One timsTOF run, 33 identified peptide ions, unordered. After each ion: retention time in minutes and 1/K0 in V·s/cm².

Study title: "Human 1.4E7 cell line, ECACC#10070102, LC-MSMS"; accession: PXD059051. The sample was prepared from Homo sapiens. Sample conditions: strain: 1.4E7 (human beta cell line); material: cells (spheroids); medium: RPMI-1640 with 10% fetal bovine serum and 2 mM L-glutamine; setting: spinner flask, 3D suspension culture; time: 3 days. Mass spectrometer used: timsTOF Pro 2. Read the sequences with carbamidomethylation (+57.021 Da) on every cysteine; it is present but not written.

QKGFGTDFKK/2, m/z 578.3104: 8.6 min, 1/K0 0.872
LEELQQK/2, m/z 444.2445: 8.4 min, 1/K0 0.767
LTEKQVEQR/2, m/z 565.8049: 5.6 min, 1/K0 0.872
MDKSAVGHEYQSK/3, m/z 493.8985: 5.6 min, 1/K0 0.781
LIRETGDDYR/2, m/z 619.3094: 8.8 min, 1/K0 0.907
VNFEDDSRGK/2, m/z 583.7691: 8.0 min, 1/K0 0.881
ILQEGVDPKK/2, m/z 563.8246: 8.8 min, 1/K0 0.866
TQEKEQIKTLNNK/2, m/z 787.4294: 5.5 min, 1/K0 1.033
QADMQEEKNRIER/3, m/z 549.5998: 8.1 min, 1/K0 0.790
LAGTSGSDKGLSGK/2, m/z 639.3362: 5.5 min, 1/K0 0.941
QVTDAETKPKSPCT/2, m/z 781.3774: 6.6 min, 1/K0 0.997
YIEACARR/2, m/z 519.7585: 5.6 min, 1/K0 0.841
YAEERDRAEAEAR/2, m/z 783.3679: 5.0 min, 1/K0 0.981
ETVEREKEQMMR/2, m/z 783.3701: 8.3 min, 1/K0 0.991
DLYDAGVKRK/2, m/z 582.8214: 8.9 min, 1/K0 0.873
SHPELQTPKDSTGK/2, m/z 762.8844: 6.7 min, 1/K0 0.989
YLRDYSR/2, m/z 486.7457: 7.3 min, 1/K0 0.813
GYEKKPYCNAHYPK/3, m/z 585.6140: 6.8 min, 1/K0 0.842
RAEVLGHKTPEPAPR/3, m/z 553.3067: 7.9 min, 1/K0 0.820
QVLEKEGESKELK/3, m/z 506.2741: 7.1 min, 1/K0 0.779
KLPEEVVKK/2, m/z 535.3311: 7.8 min, 1/K0 0.846
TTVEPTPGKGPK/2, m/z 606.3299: 5.5 min, 1/K0 0.904
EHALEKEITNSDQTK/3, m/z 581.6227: 6.0 min, 1/K0 0.828
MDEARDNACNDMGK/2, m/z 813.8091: 6.0 min, 1/K0 0.994
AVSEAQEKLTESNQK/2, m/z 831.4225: 8.9 min, 1/K0 1.073
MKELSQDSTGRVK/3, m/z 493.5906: 6.2 min, 1/K0 0.761
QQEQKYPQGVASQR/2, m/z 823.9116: 8.1 min, 1/K0 1.006
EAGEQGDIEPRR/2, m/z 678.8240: 6.7 min, 1/K0 0.889
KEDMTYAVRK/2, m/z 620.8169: 7.5 min, 1/K0 0.893
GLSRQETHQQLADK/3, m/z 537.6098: 5.4 min, 1/K0 0.788
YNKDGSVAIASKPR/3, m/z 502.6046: 7.6 min, 1/K0 0.814
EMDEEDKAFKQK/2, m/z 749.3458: 8.3 min, 1/K0 0.978
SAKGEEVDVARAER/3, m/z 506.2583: 7.5 min, 1/K0 0.787